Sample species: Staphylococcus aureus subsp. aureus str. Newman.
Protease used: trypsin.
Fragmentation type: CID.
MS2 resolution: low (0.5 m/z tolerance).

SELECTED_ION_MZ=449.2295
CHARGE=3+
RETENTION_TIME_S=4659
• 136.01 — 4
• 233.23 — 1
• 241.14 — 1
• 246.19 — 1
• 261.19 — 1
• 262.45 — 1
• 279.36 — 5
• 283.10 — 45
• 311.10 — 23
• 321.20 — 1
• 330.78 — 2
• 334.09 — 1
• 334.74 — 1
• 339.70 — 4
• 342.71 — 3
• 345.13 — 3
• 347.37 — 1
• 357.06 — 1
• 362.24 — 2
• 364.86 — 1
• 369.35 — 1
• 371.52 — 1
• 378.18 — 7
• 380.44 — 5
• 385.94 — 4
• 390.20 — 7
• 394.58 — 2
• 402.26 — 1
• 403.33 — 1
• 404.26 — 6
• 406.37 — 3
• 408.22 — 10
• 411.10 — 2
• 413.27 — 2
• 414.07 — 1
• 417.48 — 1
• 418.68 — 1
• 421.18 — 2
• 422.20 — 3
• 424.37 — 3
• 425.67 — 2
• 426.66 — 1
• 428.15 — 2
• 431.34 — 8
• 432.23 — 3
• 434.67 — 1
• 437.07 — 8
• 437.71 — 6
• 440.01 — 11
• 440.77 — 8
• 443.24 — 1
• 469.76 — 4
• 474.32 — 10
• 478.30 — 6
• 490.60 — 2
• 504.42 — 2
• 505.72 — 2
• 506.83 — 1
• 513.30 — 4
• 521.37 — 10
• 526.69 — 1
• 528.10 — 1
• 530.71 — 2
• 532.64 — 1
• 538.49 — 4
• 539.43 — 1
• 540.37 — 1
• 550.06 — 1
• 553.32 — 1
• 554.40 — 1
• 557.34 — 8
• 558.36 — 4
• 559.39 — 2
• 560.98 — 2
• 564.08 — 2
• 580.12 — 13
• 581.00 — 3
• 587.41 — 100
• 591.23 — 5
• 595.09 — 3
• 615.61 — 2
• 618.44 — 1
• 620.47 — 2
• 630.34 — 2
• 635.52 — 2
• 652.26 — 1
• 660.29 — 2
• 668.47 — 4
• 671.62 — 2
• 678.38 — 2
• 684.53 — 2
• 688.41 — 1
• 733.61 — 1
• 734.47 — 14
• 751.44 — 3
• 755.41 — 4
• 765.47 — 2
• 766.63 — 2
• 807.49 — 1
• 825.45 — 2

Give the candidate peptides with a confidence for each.
HGPDALSFISSSK (99%)

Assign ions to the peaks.
- b7^2, 339.70
- y7^2, 378.18
- y4, 408.22
- b8^2, 413.27
- b9^2, 469.76
- b5, 478.30
- b10^2, 513.30
- y5, 521.37
- b6, 591.23
- y6, 668.47
- b7, 678.38
- y7, 755.41
- b8, 825.45

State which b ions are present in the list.
b5, b6, b7, b8, b9 and b10.

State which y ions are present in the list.
y4, y5, y6 and y7.